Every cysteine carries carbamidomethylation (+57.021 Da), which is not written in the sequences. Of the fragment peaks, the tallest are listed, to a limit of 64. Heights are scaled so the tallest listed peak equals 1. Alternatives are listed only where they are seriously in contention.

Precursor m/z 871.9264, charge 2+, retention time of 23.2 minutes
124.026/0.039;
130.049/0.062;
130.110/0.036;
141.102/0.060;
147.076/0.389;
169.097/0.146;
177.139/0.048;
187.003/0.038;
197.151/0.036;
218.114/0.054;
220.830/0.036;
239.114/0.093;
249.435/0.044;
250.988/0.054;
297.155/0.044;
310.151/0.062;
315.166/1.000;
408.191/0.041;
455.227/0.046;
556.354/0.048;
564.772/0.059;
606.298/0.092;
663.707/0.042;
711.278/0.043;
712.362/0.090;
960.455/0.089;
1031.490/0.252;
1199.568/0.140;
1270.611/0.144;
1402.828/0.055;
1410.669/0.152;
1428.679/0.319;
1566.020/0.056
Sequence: HTAPGAAPAADAPAAGTPAQ - 99%
PTMs: none
Molecular formula: C74H115N23O26
Calculated monoisotopic mass: 1741.8384 Da
Precursor mass error: -0.1 ppm
Cleavages seen: 10 of 19
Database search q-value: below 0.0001
Protein match: Oligoribonuclease (orn, Q0K883)
Taxon: Cupriavidus necator
Observed mass: 1741.838 Da
Peak annotations: y1 (147.076) | y2 (218.114) | y3 (315.166) | y8 (712.362) | b2 (239.114) | b3 (310.151) | b7 (606.298) | b11 (960.455) | b12 (1031.490) | b13++ (564.772) | b15 (1270.611) | b17 (1428.679) | y1-NH3 (130.049) | y3-H2O (297.155) | y5-H2O (455.227) | b17-H2O (1410.669) | internal AP-CO (141.102) | internal AP (169.097)

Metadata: The sample under study is from Cupriavidus necator H16. Recorded for this sample: strain: H16 (DSM 428); genome: GCA_000009285.2; material: whole cells; setting: chemostat steady state; medium: minimal medium, ammonium limitation (fructose carbon source); dilution rate: 0.25 per hour. Protease: trypsin. Acquisition details: instrument Q Exactive HF, fragmentation HCD.